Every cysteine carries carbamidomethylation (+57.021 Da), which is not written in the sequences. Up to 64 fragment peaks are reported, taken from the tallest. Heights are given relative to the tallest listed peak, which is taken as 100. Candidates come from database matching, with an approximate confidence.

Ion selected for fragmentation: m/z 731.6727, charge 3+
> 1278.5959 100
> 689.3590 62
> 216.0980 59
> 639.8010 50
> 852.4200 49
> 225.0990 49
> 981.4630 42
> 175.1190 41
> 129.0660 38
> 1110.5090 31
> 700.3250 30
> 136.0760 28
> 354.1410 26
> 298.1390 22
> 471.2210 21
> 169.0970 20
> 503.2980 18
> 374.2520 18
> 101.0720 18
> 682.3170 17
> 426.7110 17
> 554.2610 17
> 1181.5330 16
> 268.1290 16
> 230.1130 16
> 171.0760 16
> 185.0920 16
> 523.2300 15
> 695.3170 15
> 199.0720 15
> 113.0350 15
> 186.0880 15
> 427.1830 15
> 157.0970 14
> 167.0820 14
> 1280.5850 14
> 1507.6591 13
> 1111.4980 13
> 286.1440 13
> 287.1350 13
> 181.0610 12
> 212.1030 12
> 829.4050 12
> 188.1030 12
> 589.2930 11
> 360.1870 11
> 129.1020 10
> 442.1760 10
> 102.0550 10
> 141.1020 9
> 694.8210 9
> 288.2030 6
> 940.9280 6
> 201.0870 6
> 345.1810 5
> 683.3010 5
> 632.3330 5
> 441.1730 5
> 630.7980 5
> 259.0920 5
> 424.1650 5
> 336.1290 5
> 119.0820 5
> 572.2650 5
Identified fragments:
175.1190	y1 +R
374.2520	y3 +AK
503.2980	y4 +E
632.3330	y5 +E
689.3590	y6 +G
345.1810	y6^2
852.4200	y7 +Y
426.7110	y7^2
981.4630	y8 +E
1110.5090	y9 +E
1181.5330	y10 +A
1278.5959	y11 +P
639.8010	y11^2
940.9280	y17^2
216.0980	b2 +TN
630.7980	y11-18^2
694.8210	y12-18^2
695.3170	y12-17^2
199.0720	b2-17
188.1030	a2
141.1020	internal-PA-28
157.0970	internal-PS-28
167.0820	internal-PS-18
169.0970	internal-PA
185.0920	internal-PS
186.0880	internal-GQ
201.0870	internal-AE
212.1030	internal-NP
230.1130	internal-QT
259.0920	internal-EE
287.1350	internal-TGQ
298.1390	internal-PAE
427.1830	internal-PAEE
471.2210	internal-PSTGQ
572.2650	internal-PSTGQT
101.0720	imm(Q)
102.0550	imm(E)
136.0760	imm(Y)
Call: TNPSTGQTQPAEEYGEEAKR
Probability correct: 99%
Could also be: n/a
Mass error: -0.9 ppm
Explained intensity: 68%
Bond coverage: 12 of 19
Species: Neurospora crassa
Residues the ladder does not order: T1-N2, S4-Q9, A18-K19

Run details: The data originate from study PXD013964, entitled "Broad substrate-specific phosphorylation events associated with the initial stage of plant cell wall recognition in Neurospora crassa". Origin (species): Neurospora crassa. Recorded for this sample: strain: FGSC 2489; genotype: wild type; medium: Vogel's salts, pre-grown on 2% sucrose; treatment: D-galacturonic acid + L-rhamnose; dose: 1 mM each; time: 2 minute. Proteolysis was carried out with trypsin. The instrument was Q Exactive.